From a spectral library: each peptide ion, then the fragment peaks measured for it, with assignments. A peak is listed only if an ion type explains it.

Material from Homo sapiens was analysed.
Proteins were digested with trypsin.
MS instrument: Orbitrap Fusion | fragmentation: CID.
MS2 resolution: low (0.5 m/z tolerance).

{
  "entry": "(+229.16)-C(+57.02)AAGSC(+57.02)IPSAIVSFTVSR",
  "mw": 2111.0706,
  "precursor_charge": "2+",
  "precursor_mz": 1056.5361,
  "mzs": [532.26,676.32,696.35,795.50,836.36,949.38,1047.65,1163.63,1164.64,1276.72,1317.58,1416.62,1436.74,1523.75,1580.75,1651.80,1722.82],
  "intensities": [12,8,13,12,26,47,9,100,14,18,13,15,14,10,27,19,19],
  "ann": ["b3","b5","y6","y7","b6","b7","parent-H2O++","y11","y11 iso1","y12","b11","b12","y13","y14","y15","y16","y17"]
}
Est. probability: 90%

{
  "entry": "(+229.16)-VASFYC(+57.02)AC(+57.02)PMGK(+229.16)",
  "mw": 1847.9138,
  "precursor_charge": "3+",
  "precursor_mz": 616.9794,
  "mzs": [331.23,376.17,411.25,433.25,434.18,469.27,479.27,514.86,564.20,594.83,608.03,634.37,643.46,661.39,662.37,708.93,737.79,797.41,798.46,821.32,892.37,957.35,958.23,1028.45,1029.45,1188.48,1189.49],
  "intensities": [51,11,21,25,4,18,11,35,7,91,13,5,12,100,16,15,23,7,4,8,4,4,2,11,6,32,12],
  "ann": ["y4++","y1","y5++","y2","y2 iso1","b3-H2O","b6++","b7++","y3","b8++","y8++","b4","b9++","y4","y4 iso1","b10++","b11++","b5","b5 iso1","y5","y6","b6","b6 iso1","b7","b7 iso1","b8","b8 iso1"]
}
Est. probability: 99%

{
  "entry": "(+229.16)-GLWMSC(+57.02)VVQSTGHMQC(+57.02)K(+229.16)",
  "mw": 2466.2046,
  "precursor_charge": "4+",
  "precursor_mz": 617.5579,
  "mzs": [376.29,495.23,536.28,545.93,581.87,589.34,653.48,664.23,702.82,731.20,902.46,964.40,966.66,1063.45,1064.44],
  "intensities": [26,39,18,47,84,71,100,27,60,39,8,10,12,18,13],
  "ann": ["y1","y6++","y2","y7++","b8++","y8++","y9++","y3","y10++","b11-H2O++","b14++","b6","b15++","b7","b7 iso1"]
}
Est. probability: 99%